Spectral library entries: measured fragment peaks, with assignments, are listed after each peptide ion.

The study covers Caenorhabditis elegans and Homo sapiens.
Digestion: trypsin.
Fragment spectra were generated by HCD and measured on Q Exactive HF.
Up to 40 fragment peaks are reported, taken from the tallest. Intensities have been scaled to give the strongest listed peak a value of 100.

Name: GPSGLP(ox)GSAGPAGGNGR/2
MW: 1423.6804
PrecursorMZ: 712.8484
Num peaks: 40
110.072 6
127.087 8 a2
129.103 11
130.086 5
136.075 4
147.113 12
155.081 7 b2
171.112 6 int. GL
175.118 7 y1
195.149 6
201.123 5
223.144 7
224.103 8 b3-H2O
229.118 5
242.114 11 b3
243.110 12
281.125 8 b4-H2O
297.156 4 int. AGPA
299.135 10 b4
300.156 7
310.183 5
325.189 8
328.198 13
356.195 8
366.214 8
384.224 41 a5
394.208 13 b5-H2O
412.221 12 b5
460.225 4 y5
507.242 23 y12²⁺
628.318 9 y7
680.351 10
685.338 13 y8
695.334 5
756.376 6 y9
843.404 4 y10
900.424 6 y11
996.450 5 y12-NH3
1013.477 100 y12
1270.628 5 y15
Confidence: 90%

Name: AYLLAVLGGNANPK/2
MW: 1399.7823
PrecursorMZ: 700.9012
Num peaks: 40
102.056 19
110.072 30
120.081 70
129.102 55 y1-H2O
130.086 27 y1-NH3
136.076 79 immonium Y
147.113 50 y1
175.119 36
177.102 23
183.150 22
185.128 19 int. LA
185.165 22
199.181 19 int. LL-CO
201.123 29
205.097 20
207.113 54 a2
215.140 25
223.108 33
227.176 19 int. LL
228.134 16 int. LGG
235.108 100 b2
243.134 22
244.093 15
244.165 53 y2
348.192 62 b3
358.210 20 y3
419.228 19
461.276 14 b4
491.258 24
532.316 21 b5
657.333 58 y7
658.347 15
668.330 36
668.831 38
770.419 42 y8
838.450 15
869.489 27 y9
940.521 30 y10
953.465 16
1082.516 21
Confidence: 99%